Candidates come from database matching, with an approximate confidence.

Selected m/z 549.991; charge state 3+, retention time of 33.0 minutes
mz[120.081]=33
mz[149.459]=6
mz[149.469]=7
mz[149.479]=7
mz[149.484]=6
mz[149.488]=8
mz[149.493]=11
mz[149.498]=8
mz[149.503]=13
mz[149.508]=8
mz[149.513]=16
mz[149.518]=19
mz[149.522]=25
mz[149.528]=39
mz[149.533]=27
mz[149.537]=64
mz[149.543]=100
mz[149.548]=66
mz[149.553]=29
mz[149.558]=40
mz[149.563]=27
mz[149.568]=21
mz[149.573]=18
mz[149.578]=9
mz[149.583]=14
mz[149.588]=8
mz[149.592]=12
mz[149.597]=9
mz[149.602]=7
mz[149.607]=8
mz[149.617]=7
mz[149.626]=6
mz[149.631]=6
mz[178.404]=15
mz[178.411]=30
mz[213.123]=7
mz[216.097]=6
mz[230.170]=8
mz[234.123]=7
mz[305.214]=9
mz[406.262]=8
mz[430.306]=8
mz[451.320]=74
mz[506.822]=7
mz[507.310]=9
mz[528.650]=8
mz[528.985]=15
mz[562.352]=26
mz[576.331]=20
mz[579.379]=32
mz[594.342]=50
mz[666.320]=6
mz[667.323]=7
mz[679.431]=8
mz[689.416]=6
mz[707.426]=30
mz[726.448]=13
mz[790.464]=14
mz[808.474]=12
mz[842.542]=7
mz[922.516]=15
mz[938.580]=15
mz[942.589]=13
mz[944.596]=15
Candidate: (tmtpro)-TTSLTNFQK(tmtpro)
Confidence: 99%
Competing matches: none close
Elemental formula: C61[13C]14H124N14[15N]4O22; Monoisotopic mass: 1646.9489 Da; Explained intensity: 30%; Cleavages seen: 8 of 8; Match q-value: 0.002; Protein match: Syntaxin-7 (STX7, O15400); Measured neutral mass: 1646.951 Da; Residues the ladder does not order: none
Assigned peaks: 451.320 y1, 579.379 y2, 726.448 y3, 406.262 b1, 507.310 b2, 594.342 b3, 707.426 b4, 808.474 b5, 922.516 b6, 562.352 y2-NH3, 576.331 b3-H2O, 689.416 b4-H2O, 790.464 b5-H2O, 679.431 a4, 120.081 imm F, 305.214 intact tag

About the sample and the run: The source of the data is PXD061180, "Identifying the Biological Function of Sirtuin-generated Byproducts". The sample derives from Homo sapiens. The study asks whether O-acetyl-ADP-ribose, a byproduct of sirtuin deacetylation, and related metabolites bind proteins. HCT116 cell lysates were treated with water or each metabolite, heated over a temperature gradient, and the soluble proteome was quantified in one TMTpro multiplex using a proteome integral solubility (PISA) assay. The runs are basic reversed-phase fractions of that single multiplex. Sample details: strain: HCT116; material: cell lysate; extract: soluble fraction after 48-58 °C heat gradient; multiplexed treatments: water control, O-acetyl-ADP-ribose, ADP-ribose, nicotinamide, NAD, AMP (1 mM each). Digestion was done with trypsin. Note that the data were acquired on Orbitrap Fusion Lumos with HCD fragmentation.